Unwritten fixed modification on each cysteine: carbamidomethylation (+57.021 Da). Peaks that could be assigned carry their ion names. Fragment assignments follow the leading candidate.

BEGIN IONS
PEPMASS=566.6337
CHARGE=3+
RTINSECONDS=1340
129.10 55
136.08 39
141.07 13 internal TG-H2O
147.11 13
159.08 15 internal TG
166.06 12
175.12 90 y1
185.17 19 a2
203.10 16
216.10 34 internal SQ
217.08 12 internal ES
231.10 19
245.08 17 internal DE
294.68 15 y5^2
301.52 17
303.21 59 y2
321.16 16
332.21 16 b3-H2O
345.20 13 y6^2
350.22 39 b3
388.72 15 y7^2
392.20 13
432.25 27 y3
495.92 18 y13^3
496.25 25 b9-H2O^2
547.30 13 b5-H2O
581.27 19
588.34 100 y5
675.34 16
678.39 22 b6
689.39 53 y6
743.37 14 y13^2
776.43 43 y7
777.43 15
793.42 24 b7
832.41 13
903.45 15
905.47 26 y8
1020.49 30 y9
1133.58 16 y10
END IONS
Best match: VLHSQIDESTGVEKR (prob. 99%)
Mods: none
Cleavages seen: 11 of 14
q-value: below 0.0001
Measured neutral mass: 1696.879 Da

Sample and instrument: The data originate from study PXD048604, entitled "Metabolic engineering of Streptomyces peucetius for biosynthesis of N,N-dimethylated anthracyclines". Sample: Streptomyces peucetius subsp. caesius. Enzyme: trypsin. For these measurements the instrument was Q Exactive HF and fragmentation was done by HCD.